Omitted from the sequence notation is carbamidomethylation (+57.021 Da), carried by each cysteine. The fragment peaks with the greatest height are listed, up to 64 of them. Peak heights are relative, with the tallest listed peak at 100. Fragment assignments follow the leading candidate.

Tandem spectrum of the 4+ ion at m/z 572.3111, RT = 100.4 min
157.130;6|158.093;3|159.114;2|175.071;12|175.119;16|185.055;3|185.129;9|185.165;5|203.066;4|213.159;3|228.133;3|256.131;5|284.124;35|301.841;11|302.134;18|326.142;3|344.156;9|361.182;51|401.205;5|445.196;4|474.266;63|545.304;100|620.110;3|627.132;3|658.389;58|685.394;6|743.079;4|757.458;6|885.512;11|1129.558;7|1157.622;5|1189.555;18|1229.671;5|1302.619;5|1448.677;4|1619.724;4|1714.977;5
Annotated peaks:
175.119 y(1) +R
361.182 y(3) +GE
474.266 y(4) +I
545.304 y(5) +A
658.389 y(6) +I
757.458 y(7) +V
885.512 y(9) +GA
203.066 b(2) +DS
302.134 b(3) +V
401.205 b(4) +V
1189.555 b(11)
158.093 y(1)-NH3
344.156 y(3)-NH3
185.055 b(2)-H2O
284.124 b(3)-H2O
175.071 a(2)
185.129 internal IA
185.165 internal LV-CO
213.159 internal LV
228.133 internal VGA
Peptide: DSVVSEEVTKDLVGAVIAIGER
Posterior probability: 0.99
Could also be: -
Modifications: none
Error: +1.7 ppm
Intensity explained: 84%
Bond coverage: 11 of 21
Protein: Glutamate--cysteine ligase (SMACR_03225, A0A8S8ZUE6)
Neutral mass: 2285.215 Da

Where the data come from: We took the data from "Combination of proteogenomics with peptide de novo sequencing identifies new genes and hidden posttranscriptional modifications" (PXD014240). Biological source: Sordaria macrospora. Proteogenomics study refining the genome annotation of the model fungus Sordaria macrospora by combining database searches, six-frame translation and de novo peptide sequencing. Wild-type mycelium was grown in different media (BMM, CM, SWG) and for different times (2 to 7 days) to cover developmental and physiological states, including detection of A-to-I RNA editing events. Experimental condition: strain: R19027 (wild type); genotype: wild type; genome: PRJNA391581; material: mycelium; time: 7 days; medium: BMM liquid medium; method: trypsin digestion, pH 8. Digestion protease: trypsin.